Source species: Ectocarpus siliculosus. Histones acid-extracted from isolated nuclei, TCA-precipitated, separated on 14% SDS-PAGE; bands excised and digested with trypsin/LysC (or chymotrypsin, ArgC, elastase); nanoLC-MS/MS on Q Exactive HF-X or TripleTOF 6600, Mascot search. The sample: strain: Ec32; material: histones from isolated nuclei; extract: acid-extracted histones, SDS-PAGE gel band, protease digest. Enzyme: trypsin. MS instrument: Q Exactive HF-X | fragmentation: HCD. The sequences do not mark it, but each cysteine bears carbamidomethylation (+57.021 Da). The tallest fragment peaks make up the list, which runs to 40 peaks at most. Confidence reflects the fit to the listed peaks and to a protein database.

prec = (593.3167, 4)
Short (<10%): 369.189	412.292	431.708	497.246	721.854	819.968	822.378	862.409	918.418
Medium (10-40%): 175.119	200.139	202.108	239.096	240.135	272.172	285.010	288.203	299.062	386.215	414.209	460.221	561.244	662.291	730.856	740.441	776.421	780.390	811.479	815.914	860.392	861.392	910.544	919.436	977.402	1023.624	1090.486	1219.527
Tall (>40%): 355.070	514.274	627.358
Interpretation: RAGEM(+15.99)TADEIEKLVAIIQNPR
How sure: 99%
Next best: nothing close
Chemical formula: C100H172N30O34S | Monoisotopic mass: 2369.2373 Da | Precursor error: +0.2 ppm | Intensity explained: 58% | Protein: 40S ribosomal protein S18 (Esi_0174_0006, D8LGL2) | Protein positions: 95-115 | Protein's organism: Ectocarpus siliculosus | Residues whose order the peaks leave open: R1-E4, A7-E9
Marked peaks: y1 = 175.12 | y2 = 272.17 | y3-NH3 = 369.19 | y3 = 386.22 | int. KLVA = 412.29 | b4 = 414.21 | y4-NH3 = 497.25 | y4 = 514.27 | b5 = 561.24 | y5 = 627.36 | b6 = 662.29 | b13-H2O 2+ = 721.85 | b13 2+ = 730.86 | y6 = 740.44 | b14 2+ = 780.39 | y7 = 811.48 | b15 2+ = 815.91 | y8 = 910.54 | b9 = 977.40 | y9 = 1023.62 | b10 = 1090.49 | b11 = 1219.53